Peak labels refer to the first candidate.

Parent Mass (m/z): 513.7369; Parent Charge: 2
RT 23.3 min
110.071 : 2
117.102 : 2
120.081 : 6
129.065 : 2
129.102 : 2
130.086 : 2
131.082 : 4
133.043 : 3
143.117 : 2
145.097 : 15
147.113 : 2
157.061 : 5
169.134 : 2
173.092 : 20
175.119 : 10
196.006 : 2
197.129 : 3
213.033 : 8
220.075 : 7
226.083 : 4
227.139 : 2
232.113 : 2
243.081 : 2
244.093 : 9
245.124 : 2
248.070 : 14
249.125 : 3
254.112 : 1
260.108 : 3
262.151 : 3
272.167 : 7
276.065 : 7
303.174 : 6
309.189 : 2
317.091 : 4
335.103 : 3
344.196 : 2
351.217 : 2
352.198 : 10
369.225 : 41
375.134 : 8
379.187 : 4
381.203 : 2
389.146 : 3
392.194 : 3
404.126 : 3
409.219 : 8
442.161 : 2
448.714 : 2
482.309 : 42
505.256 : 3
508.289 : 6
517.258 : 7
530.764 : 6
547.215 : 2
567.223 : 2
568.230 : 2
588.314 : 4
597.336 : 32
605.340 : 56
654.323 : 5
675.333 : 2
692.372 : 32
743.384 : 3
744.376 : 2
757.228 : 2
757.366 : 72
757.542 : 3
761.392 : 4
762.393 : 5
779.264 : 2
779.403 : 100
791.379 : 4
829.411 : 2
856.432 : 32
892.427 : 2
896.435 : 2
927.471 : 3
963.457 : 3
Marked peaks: y1 = 175.12, y2 = 262.15, y3 = 409.22, y4 = 508.29, y5 = 605.34, y5(2+) = 303.17, y6 = 692.37, y7 = 779.40, b2 = 248.07, b3 = 335.10, y2-17 = 245.12, y3-17 = 392.19, y5-17 = 588.31, y7-18 = 761.39, y7-18(2+) = 381.20, b3-18 = 317.09, b4-18 = 404.13, a2 = 220.08, int(PVF) = 344.20, Imm-F = 120.08, Imm-C(cam) = 133.04
Best match: SC(cam)SSPVFSR (confident)
Modifications: carbamidomethylation on C2 | Molecular formula: C42H67N13O15S | Matched intensity: 40% | Bond coverage: 7 of 8 | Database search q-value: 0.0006 | Residues whose order the peaks leave open: S1-C2

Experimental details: Species sampled: Rattus norvegicus. The proteins had been digested by trypsin. Precursors were fragmented using HCD; instrument: Orbitrap Exploris 480.